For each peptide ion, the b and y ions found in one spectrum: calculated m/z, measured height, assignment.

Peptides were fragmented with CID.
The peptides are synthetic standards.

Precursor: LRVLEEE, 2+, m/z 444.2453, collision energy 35
148.060   34 (y1); 241.676   3 (b4^2); 270.192   27 (b2); 277.103   25 (y2); 306.197   2 (b5^2)
369.261   10 (b3); 370.719   23 (b6^2); 387.703   21 (y6^2); 406.146   24 (y3); 482.345   58 (b4)
519.230   5 (y4); 611.388   86 (b5); 618.298   34 (y5); 740.430   100 (b6); 774.399   2 (y6)

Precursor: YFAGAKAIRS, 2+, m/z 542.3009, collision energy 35
262.151   4 (y2); 287.687   3 (y5^2); 311.139   27 (b2); 319.668   2 (b6^2); 323.206   3 (y6^2)
351.716   12 (y7^2); 375.235   8 (y3); 382.176   6 (b3); 387.235   100 (y8^2); 439.198   4 (b4)
446.272   39 (y4); 460.769   50 (y9^2); 489.780   30 (b9^2); 510.235   8 (b5); 574.367   34 (y5)
638.330   2 (b6); 645.404   15 (y6); 702.426   54 (y7); 709.367   3 (b7); 773.463   83 (y8)
822.451   4 (b8); 920.531   3 (y9)

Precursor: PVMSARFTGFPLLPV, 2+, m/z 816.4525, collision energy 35
328.169   5 (b3); 538.360   27 (y5); 547.776   2 (b10^2); 596.303   9 (b11^2); 642.339   2 (b6)
652.845   28 (b12^2); 685.428   3 (y6); 709.387   100 (b13^2); 742.450   2 (y7); 757.913   12 (b14^2)
789.408   2 (b7); 890.455   8 (b8); 947.477   4 (b9); 1094.545   55 (b10); 1146.667   1 (y10)
1304.682   9 (b12); 1417.766   56 (b13)

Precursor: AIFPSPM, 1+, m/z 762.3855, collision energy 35
247.111   35 (y2); 332.197   11 (b3); 334.143   3 (y3); 429.250   2 (b4); 431.196   100 (y4)
516.282   20 (b5); 578.264   36 (y5); 613.334   2 (b6)

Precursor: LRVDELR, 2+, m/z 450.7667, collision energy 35
175.119   11 (y1); 270.192   6 (b2); 288.203   100 (y2); 394.225   2 (y6^2); 417.246   26 (y3)
484.288   46 (b4); 532.273   4 (y4); 613.330   89 (b5); 631.341   15 (y5); 726.414   15 (b6)

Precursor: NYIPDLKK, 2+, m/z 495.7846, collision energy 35
278.114   26 (b2); 388.292   6 (y3); 391.198   48 (b3); 438.763   7 (y7^2); 600.372   100 (y5)
713.456   54 (y6); 716.361   2 (b6); 876.519   1 (y7)

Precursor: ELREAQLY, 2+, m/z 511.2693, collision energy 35
182.081   57 (y1); 243.134   3 (b2); 295.165   54 (y2); 300.161   1 (b5^2); 364.190   10 (b6^2)
390.206   1 (y6^2); 399.235   11 (b3); 420.732   100 (b7^2); 423.224   7 (y3); 446.748   1 (y7^2)
494.261   4 (y4); 528.278   2 (b4); 599.315   11 (b5); 623.304   4 (y5); 727.373   65 (b6)
779.405   7 (y6); 840.457   81 (b7)

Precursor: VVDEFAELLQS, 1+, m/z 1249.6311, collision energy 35
590.282   2 (b5); 661.319   2 (b6); 790.362   10 (b7); 903.446   49 (b8); 1016.530   100 (b9)
1144.589   46 (b10)

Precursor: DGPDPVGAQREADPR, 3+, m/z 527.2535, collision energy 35
175.119   2 (y1); 272.172   43 (y2); 385.135   4 (b4); 500.252   2 (y9^2); 549.786   1 (y10^2)
581.257   1 (b6); 597.281   2 (b12^2); 598.313   21 (y11^2); 654.794   100 (b13^2); 704.352   2 (y13^2)